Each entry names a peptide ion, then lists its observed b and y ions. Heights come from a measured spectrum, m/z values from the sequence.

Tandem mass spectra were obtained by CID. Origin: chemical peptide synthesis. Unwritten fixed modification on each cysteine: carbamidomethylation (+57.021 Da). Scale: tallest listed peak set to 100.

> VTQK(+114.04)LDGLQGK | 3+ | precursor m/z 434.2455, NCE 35
147.113	2	y1
201.123	24	b2
204.134	8	y2
223.142	6	y4++
251.653	1	y5++
286.164	8	b4++
309.166	31	y6++
329.182	24	b3
332.193	7	y3
342.706	46	b5++
365.708	15	y7++
400.219	16	b6++
428.730	100	b7++
445.277	8	y4
485.272	1	b8++
486.777	19	y8++
502.298	23	y5
549.301	12	b9++
550.807	72	y9++
571.320	14	b4
577.812	4	b10++
601.330	41	y10++
617.325	97	y6
684.404	13	b5
730.409	6	y7

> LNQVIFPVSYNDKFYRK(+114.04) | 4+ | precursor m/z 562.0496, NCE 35
228.134	1	b2
356.193	3	b3
455.261	5	b4
510.928	100	y11+++
542.780	2	y7++
568.345	13	b5
597.646	2	y13+++
624.312	5	y8++
630.668	2	y14+++
667.828	44	y9++
673.355	6	y15+++
711.369	3	y16+++
715.414	13	b6
717.362	22	y10++
727.389	2	y4
765.889	40	y11++
812.466	1	b7
839.423	10	y12++

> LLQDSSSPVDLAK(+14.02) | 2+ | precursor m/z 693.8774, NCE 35
227.175	6	b2
232.166	5	y2
345.250	6	y3
355.234	9	b3
459.251	4	y9++
460.277	7	y4
470.261	18	b4
516.764	5	y10++
557.293	19	b5
559.345	3	y5
580.793	100	y11++
637.335	28	y12++
644.325	19	b6
656.398	65	y6
731.357	13	b7
743.430	53	y7
830.462	45	y8
917.494	27	y9
927.478	3	b9
1032.521	52	y10
1042.505	4	b10
1155.589	7	b11
1160.579	14	y11
1226.626	8	b12

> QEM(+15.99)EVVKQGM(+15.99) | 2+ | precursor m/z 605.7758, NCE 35
223.075	6	y2
258.108	7	b2
351.133	7	y3
405.144	4	b3
430.713	4	b7++
477.225	6	y8++
479.228	100	y4
494.742	2	b8++
523.253	20	b9++
534.186	6	b4
541.746	15	y9++
578.297	59	y5
633.255	9	b5
677.365	13	y6
732.323	17	b6
806.408	7	y7
860.418	4	b7
953.443	6	y8
988.477	4	b8
1045.498	15	b9